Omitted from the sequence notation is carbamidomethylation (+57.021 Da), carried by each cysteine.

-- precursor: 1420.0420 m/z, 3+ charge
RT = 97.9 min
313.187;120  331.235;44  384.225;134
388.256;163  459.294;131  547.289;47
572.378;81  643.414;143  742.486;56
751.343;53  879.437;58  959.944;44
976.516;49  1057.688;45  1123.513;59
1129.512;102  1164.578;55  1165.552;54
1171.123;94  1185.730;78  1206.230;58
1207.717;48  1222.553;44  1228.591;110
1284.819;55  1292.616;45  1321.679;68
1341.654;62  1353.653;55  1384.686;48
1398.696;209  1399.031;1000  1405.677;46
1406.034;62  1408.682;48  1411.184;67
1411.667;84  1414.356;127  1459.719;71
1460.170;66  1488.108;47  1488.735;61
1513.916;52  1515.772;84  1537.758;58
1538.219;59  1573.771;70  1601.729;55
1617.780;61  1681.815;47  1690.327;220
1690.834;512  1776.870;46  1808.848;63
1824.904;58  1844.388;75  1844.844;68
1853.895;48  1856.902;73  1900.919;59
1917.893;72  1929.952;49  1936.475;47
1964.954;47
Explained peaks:
m/z 331.235: y3
m/z 388.256: y4
m/z 459.294: y5
m/z 572.378: y6
m/z 643.414: y7
m/z 742.486: y8
m/z 1185.730: y12
m/z 1513.916: y15
m/z 1171.123: y22^2+
m/z 1515.772: y28^2+
m/z 1690.327: y31^2+
m/z 313.187: b3
m/z 384.225: b4
m/z 547.289: b5
m/z 751.343: b7
m/z 879.437: b8
m/z 1228.591: b11
m/z 1341.654: b12
m/z 1488.735: b13
m/z 1617.780: b14
m/z 1917.893: b17
m/z 1681.815: y31-NH3^2+
m/z 1964.954: y36-NH3^2+
m/z 1164.578: b11-CH4SO
m/z 1853.895: b17-CH4SO
m/z 1414.356: prec-NH3^3+
m/z 1690.834: y31^2+ M+1
ID: AIQAYGM[Oxidation]KPHDIFEANDLFENGNMTQVQTTLVALAGLAK and a sodium ion in place of a proton (+21.982 Da), position not fixed by the fragments 40% or another sequence or form 60%
Precursor neutral mass: 4257.104 Da

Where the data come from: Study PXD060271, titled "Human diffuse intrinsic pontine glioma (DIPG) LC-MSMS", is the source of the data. The biological material was derived from Homo sapiens. Enzymatic digestion was performed using trypsin. Instrument = Q Exactive HF; fragmentation = HCD.